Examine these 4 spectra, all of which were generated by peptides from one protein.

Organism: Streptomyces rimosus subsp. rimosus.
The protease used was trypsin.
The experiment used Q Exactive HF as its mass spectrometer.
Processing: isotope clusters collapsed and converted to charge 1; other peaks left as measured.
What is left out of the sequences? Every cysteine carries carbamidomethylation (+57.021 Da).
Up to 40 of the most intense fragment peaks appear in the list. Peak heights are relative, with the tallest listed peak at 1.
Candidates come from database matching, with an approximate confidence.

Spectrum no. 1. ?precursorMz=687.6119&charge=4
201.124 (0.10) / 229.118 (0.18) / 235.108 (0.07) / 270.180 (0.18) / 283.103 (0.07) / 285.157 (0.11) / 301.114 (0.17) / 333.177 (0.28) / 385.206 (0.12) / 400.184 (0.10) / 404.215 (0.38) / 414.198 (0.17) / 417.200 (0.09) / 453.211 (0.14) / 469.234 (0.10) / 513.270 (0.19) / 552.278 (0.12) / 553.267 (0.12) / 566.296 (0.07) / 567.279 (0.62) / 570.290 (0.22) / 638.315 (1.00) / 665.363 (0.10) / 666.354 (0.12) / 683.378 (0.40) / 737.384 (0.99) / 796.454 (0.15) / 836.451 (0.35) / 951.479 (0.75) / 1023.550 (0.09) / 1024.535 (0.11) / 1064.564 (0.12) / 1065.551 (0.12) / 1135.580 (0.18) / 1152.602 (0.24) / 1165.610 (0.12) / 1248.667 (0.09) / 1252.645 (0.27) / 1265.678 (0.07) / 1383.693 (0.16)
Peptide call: LDGQVGIIGNGAGLVMSTLDVVAYAGEK, almost certain
Labelled peaks:
201.124 (0.10) [a2] / 229.118 (0.18) [b2] / 235.108 (0.07) [int AY] / 270.180 (0.18) [int VGI] / 283.103 (0.07) [?] / 285.157 (0.11) [int GQV] / 301.114 (0.17) [int DGQ] / 333.177 (0.28) [y3] / 385.206 (0.12) [int DVVA] / 400.184 (0.10) [int DGQV] / 404.215 (0.38) [y4] / 414.198 (0.17) [b4] / 417.200 (0.09) [int STLD] / 453.211 (0.14) [?] / 469.234 (0.10) [?] / 513.270 (0.19) [b5] / 552.278 (0.12) [b6-18] / 553.267 (0.12) [b6-17] / 566.296 (0.07) [?] / 567.279 (0.62) [y5] / 570.290 (0.22) [b6] / 638.315 (1.00) [y6] / 665.363 (0.10) [b7-18] / 666.354 (0.12) [?] / 683.378 (0.40) [b7] / 737.384 (0.99) [y7] / 796.454 (0.15) [b8] / 836.451 (0.35) [y8] / 951.479 (0.75) [y9] / 1023.550 (0.09) [?] / 1024.535 (0.11) [b11] / 1064.564 (0.12) [y10] / 1065.551 (0.12) [?] / 1135.580 (0.18) [b13-17] / 1152.602 (0.24) [b13] / 1165.610 (0.12) [y11] / 1248.667 (0.09) [b14-17] / 1252.645 (0.27) [y12] / 1265.678 (0.07) [b14] / 1383.693 (0.16) [y13]

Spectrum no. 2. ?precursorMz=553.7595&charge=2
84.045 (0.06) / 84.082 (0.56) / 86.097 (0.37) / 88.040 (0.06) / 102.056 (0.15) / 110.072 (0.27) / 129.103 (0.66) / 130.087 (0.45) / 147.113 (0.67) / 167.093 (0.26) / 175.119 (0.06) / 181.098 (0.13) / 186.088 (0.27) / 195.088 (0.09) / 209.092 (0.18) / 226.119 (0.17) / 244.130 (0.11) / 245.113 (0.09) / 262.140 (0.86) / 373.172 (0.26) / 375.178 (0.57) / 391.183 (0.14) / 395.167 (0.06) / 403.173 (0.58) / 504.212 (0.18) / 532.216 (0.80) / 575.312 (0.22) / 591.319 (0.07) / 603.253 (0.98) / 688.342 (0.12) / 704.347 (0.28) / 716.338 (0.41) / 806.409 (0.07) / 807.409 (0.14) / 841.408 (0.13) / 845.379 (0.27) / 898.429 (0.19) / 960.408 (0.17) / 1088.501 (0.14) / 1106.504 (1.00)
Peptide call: [-17.0265]-QPGHEALEDK, almost certain
Labelled peaks:
84.045 (0.06) [a1] / 84.082 (0.56) [Imm-K-17] / 86.097 (0.37) [Imm-L/I] / 88.040 (0.06) [Imm-D] / 102.056 (0.15) [Imm-E] / 110.072 (0.27) [Imm-H] / 129.103 (0.66) [y1-18] / 130.087 (0.45) [y1-17] / 147.113 (0.67) [y1] / 167.093 (0.26) [int GH-28] / 175.119 (0.06) [?] / 181.098 (0.13) [a2] / 186.088 (0.27) [?] / 195.088 (0.09) [int GH] / 209.092 (0.18) [b2] / 226.119 (0.17) [?] / 244.130 (0.11) [y2-18] / 245.113 (0.09) [y2-17] / 262.140 (0.86) [y2] / 373.172 (0.26) [y3-18] / 375.178 (0.57) [a4] / 391.183 (0.14) [y3] / 395.167 (0.06) [int GHEA] / 403.173 (0.58) [b4] / 504.212 (0.18) [?] / 532.216 (0.80) [b5] / 575.312 (0.22) [?] / 591.319 (0.07) [?] / 603.253 (0.98) [b6] / 688.342 (0.12) [a7] / 704.347 (0.28) [y6] / 716.338 (0.41) [b7] / 806.409 (0.07) [?] / 807.409 (0.14) [?] / 841.408 (0.13) [y7] / 845.379 (0.27) [b8] / 898.429 (0.19) [y8] / 960.408 (0.17) [b9] / 1088.501 (0.14) [?] / 1106.504 (1.00) [?]

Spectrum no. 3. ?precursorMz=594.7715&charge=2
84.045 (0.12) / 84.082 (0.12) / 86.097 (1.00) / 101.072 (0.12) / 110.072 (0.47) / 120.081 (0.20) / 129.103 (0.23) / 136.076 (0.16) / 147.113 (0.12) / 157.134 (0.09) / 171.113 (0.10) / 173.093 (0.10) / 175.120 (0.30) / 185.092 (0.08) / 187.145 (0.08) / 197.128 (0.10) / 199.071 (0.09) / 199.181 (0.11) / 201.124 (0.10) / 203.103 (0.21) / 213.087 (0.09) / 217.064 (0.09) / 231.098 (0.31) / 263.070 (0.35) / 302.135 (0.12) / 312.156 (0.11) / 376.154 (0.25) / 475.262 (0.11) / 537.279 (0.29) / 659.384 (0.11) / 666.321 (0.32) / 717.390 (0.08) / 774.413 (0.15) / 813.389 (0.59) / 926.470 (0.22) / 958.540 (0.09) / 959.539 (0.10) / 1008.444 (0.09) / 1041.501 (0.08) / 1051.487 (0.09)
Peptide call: M[+15.9949]DLFEYQAR, almost certain
Labelled peaks:
84.045 (0.12) [Imm-E-18] / 84.082 (0.12) [?] / 86.097 (1.00) [Imm-L/I] / 101.072 (0.12) [Imm-Q] / 110.072 (0.47) [?] / 120.081 (0.20) [Imm-F] / 129.103 (0.23) [?] / 136.076 (0.16) [Imm-Y] / 147.113 (0.12) [?] / 157.134 (0.09) [?] / 171.113 (0.10) [?] / 173.093 (0.10) [?] / 175.120 (0.30) [y1] / 185.092 (0.08) [?] / 187.145 (0.08) [?] / 197.128 (0.10) [?] / 199.071 (0.09) [b2-64] / 199.181 (0.11) [?] / 201.124 (0.10) [?] / 203.103 (0.21) [?] / 213.087 (0.09) [?] / 217.064 (0.09) [?] / 231.098 (0.31) [?] / 263.070 (0.35) [b2] / 302.135 (0.12) [?] / 312.156 (0.11) [b3-64] / 376.154 (0.25) [b3] / 475.262 (0.11) [?] / 537.279 (0.29) [y4] / 659.384 (0.11) [?] / 666.321 (0.32) [y5] / 717.390 (0.08) [?] / 774.413 (0.15) [?] / 813.389 (0.59) [y6] / 926.470 (0.22) [y7] / 958.540 (0.09) [?] / 959.539 (0.10) [?] / 1008.444 (0.09) [?] / 1041.501 (0.08) [y8] / 1051.487 (0.09) [?]

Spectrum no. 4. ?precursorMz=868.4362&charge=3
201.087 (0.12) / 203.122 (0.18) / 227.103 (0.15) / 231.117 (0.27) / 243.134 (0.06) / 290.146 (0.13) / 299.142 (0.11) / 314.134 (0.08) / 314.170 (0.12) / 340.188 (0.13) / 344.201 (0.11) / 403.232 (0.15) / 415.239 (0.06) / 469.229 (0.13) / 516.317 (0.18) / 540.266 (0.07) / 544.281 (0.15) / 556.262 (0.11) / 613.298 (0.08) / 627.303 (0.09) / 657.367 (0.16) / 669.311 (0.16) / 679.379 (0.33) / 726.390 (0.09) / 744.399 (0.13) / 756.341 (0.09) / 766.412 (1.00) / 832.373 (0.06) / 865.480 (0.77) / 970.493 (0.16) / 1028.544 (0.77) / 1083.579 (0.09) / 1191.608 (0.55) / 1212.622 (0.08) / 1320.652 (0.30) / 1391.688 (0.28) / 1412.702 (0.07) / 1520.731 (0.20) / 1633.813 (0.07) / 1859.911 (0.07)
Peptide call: VMIAELSPEIEAEYYVSYLLDR, almost certain
Labelled peaks:
201.087 (0.12) [int AE] / 203.122 (0.18) [a2] / 227.103 (0.15) [int PE] / 231.117 (0.27) [b2] / 243.134 (0.06) [int EL] / 290.146 (0.13) [y2] / 299.142 (0.11) [?] / 314.134 (0.08) [int SPE] / 314.170 (0.12) [int IAE] / 340.188 (0.13) [int PEI] / 344.201 (0.11) [b3] / 403.232 (0.15) [y3] / 415.239 (0.06) [b4] / 469.229 (0.13) [int PEIE] / 516.317 (0.18) [y4] / 540.266 (0.07) [int PEIEA] / 544.281 (0.15) [b5] / 556.262 (0.11) [?] / 613.298 (0.08) [?] / 627.303 (0.09) [?] / 657.367 (0.16) [b6] / 669.311 (0.16) [int PEIEAE] / 679.379 (0.33) [y5] / 726.390 (0.09) [b7-18] / 744.399 (0.13) [b7] / 756.341 (0.09) [?] / 766.412 (1.00) [y6] / 832.373 (0.06) [?] / 865.480 (0.77) [y7] / 970.493 (0.16) [b9] / 1028.544 (0.77) [y8] / 1083.579 (0.09) [b10] / 1191.608 (0.55) [y9] / 1212.622 (0.08) [b11] / 1320.652 (0.30) [y10] / 1391.688 (0.28) [y11] / 1412.702 (0.07) [b13] / 1520.731 (0.20) [y12] / 1633.813 (0.07) [y13] / 1859.911 (0.07) [y15]

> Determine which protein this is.
Succinate--CoA ligase [ADP-forming] subunit beta (sucC, A0ABY3Z1Y8).

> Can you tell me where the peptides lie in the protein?
MDLFEYQAR (1-9), VMIAELSPEIEAEYYVSYLLDR (88-109), QPGHEALEDK (219-228), LDGQVGIIGNGAGLVMSTLDVVAYAGEK (248-275).

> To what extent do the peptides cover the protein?
Together they cover 69 out of 393 residues (18%).